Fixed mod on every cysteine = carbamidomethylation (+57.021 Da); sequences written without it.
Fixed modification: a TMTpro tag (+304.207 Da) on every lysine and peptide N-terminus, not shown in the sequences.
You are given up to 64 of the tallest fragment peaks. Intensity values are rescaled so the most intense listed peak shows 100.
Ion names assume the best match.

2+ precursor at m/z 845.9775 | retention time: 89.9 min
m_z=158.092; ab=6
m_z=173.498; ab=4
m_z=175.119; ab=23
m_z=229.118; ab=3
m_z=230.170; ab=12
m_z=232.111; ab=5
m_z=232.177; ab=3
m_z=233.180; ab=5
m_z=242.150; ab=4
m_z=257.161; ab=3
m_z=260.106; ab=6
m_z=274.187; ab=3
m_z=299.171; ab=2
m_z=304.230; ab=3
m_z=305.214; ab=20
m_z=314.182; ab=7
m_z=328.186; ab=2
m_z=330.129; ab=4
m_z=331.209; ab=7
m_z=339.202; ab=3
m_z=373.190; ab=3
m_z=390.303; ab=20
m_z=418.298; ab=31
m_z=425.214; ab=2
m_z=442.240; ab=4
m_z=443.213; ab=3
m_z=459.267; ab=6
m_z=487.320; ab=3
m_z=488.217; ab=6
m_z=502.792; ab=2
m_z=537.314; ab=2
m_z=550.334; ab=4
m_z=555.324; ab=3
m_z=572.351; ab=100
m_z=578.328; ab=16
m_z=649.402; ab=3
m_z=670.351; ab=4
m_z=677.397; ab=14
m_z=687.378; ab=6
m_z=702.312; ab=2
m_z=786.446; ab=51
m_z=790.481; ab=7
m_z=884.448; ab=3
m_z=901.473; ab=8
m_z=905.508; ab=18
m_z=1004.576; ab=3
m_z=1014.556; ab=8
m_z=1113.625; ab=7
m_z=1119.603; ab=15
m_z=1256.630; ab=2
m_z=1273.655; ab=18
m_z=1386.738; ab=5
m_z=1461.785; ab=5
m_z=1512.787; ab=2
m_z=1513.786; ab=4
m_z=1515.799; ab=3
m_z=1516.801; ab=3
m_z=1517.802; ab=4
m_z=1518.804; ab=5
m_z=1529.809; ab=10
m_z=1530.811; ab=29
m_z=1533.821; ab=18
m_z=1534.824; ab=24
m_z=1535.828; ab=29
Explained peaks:
ion	m/z
y1	175.119
y2	274.187
y3	331.209
y4	459.267
y5	572.351
y6	687.378
y7	786.446
y8	901.473
y9	1014.556
y10	1113.625
y11	1273.655
b1	418.298
b2	578.328
b3	677.397
b4	790.481
b5	905.508
b6	1004.576
b7	1119.603
y1-NH3	158.092
y2-NH3	257.161
y3-NH3	314.182
y4-NH3	442.240
y5-NH3	555.324
y6-NH3	670.351
y8-NH3	884.448
y11-NH3	1256.630
a1	390.303
a2	550.334
a3	649.402
internal LD	229.118
internal CV-CO	232.111
internal LQ	242.150
internal CV	260.106
internal LQG	299.171
internal VLD	328.186
internal DVD	330.129
internal CVL	373.190
internal LDVD	443.213
internal CVLD	488.217
intact tag	305.214
Suggested sequence: ICVLDVDLQGVR (confidence 99%)
Molecular formula: C67[13C]7H128N18[15N]2O22S
Bond coverage: 11 of 11
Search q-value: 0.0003
Protein match: Guanylate kinase (Guk1, A6HEY0)
Taxon: Rattus norvegicus
Stretches of unproven order: none

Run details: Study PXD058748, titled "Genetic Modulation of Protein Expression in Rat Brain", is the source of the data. Taxon: Rattus norvegicus. Conditions of this sample: material: whole brain. Enzymatic digestion was performed using trypsin. The instrument in this experiment was Orbitrap Fusion; ions were fragmented by HCD.